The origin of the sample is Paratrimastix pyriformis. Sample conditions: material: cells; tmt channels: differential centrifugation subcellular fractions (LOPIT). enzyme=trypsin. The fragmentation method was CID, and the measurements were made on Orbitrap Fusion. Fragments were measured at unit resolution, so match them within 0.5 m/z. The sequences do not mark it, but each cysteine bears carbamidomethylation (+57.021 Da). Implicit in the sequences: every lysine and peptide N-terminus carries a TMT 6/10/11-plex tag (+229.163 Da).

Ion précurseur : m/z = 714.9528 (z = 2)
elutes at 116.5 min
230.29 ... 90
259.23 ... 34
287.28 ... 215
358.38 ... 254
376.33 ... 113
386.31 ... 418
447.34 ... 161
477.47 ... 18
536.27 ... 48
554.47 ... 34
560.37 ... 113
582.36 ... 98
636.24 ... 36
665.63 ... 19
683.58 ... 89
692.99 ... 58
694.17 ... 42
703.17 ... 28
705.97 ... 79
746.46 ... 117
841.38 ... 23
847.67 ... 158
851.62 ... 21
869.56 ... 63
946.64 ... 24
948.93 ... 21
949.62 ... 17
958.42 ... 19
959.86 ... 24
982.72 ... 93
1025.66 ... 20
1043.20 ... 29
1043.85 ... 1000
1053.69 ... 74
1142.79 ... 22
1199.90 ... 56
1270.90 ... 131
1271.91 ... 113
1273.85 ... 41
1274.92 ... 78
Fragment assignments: 1043.85 is y7; 386.31 is b2; 358.38 is a2 or y1-H2O; 287.28 is b1; 447.34 is y2; 847.67 is y5; 746.46 is y4; 376.33 is y1; 560.37 is y3; 582.36 is b4; 982.72 is b7; 683.58 is b5; 705.97 is precursor-H2O(2+); 1053.69 is b8; 869.56 is b6; 259.23 is a1; 554.47 is a4; 946.64 is y6; 1142.79 is y8; 851.62 is b6-H2O
Sequence: GVPVTWLAK
Assignment confidence: 99%
Formula: C63[13C]8H115N13[15N]2O15; Theoretical neutral mass: 1427.8906 Da; Precursor error: +0.3 ppm; Explained intensity: 78%; Cleavages seen: 8 of 8; Taxon: Paratrimastix pyriformis; Measured neutral mass: 1427.891 Da; Residues whose order the peaks leave open: none